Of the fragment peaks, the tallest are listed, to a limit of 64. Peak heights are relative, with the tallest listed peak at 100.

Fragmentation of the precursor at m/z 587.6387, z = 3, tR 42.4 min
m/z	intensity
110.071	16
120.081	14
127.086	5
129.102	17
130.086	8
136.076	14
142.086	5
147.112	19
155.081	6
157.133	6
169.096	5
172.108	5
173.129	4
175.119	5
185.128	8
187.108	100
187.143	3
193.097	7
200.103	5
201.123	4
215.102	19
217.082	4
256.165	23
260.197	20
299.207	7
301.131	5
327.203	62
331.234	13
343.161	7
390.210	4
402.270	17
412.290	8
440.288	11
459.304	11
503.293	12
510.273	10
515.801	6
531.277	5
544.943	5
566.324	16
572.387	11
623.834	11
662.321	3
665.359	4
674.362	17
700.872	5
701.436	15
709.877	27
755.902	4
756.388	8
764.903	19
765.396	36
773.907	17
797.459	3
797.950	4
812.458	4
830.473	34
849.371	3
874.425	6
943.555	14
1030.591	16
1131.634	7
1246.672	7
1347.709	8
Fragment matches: 147.11 y1+; 459.30 y4+; 572.39 y5+; 701.44 y6+; 830.47 y7+; 943.56 y8+; 1030.59 y9+; 515.80 y9++; 1131.63 y10+; 566.32 y10++; 1246.67 y11+; 623.83 y11++; 1347.71 y12+; 674.36 y12++; 709.88 y13++; 773.91 y14++; 215.10 b2+; 343.16 b3+; 129.10 y1-H2O+; 130.09 y1-NH3+; 812.46 y7-H2O+; 665.36 y12-H2O++; 700.87 y13-H2O++; 764.90 y14-H2O++; 765.40 y14-NH3++; 187.11 a2+; 172.11 int QA-CO; 173.13 int SI-CO; 200.10 int QA; 201.12 int SI; 217.08 int TD
Match: DVQATDTSIEELGRVK [confident]
Mods: none | Molecular formula: C73H125N21O29 | Monoisotopic mass: 1759.8952 Da | Precursor mass error: -0.5 ppm | Matched intensity: 59% | Protein match: Stomatin-like protein 2, mitochondrial (Stoml2, Q99JB2) | Neutral mass: 1759.894 Da | Residues the ladder does not order: D1-V2, G13-V15

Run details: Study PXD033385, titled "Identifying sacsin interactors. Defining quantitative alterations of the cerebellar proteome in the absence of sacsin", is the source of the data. The study's record names Homo sapiens and Mus musculus. The sample: strain: C57BL/6; material: cerebellum; genotype: Sacs knockout; extract: whole tissue lysate (8 M urea); method: Orbitrap Exploris 480. Proteolytic enzyme: trypsin. Fragmentation mode: HCD.